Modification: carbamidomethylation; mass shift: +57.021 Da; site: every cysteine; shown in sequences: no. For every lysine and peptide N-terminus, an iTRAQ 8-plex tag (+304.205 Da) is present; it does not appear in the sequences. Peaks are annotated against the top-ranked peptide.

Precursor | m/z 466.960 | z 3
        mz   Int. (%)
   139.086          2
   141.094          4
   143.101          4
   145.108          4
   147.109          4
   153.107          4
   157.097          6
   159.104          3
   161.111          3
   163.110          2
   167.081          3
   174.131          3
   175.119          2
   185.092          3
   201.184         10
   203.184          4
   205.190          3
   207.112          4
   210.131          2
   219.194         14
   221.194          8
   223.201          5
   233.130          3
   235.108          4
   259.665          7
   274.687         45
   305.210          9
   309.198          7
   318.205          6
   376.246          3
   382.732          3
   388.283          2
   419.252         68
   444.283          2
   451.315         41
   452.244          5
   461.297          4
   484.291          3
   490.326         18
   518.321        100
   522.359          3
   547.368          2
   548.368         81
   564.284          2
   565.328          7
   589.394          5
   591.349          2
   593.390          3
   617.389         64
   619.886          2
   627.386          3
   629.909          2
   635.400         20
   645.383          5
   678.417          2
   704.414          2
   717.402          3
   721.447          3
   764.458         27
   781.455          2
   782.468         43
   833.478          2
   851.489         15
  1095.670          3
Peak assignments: 451.315: y1 | 548.368: y2 | 274.687: y2^2+ | 635.400: y3 | 318.205: y3^2+ | 782.468: y4 | 419.252: b1 | 518.321: b2 | 617.389: b3 | 764.458: b4 | 851.489: b5 | 309.198: y3-H2O^2+ | 382.732: y4-H2O^2+ | 833.478: b5-H2O | 490.326: a2 | 589.394: a3 | 157.097: SP-CO internal | 167.081: SP-H2O internal | 185.092: SP internal | 207.112: FS-CO internal | 235.108: FS internal | 305.210: tag ion
Top hit: NVVFSPK [almost certain]
Formula: C51[13C]14H107N15[15N]2O16; Calculated mass: 1397.8492 Da; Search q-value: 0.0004; Organism: Phaeodactylum tricornutum; Residues the ladder does not order: none

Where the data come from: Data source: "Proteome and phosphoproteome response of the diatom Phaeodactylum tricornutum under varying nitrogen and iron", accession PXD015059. Origin (species): Phaeodactylum tricornutum. Recorded for this sample: material: cells. Proteolysis was carried out with trypsin. Which instrument? LTQ Orbitrap Velos.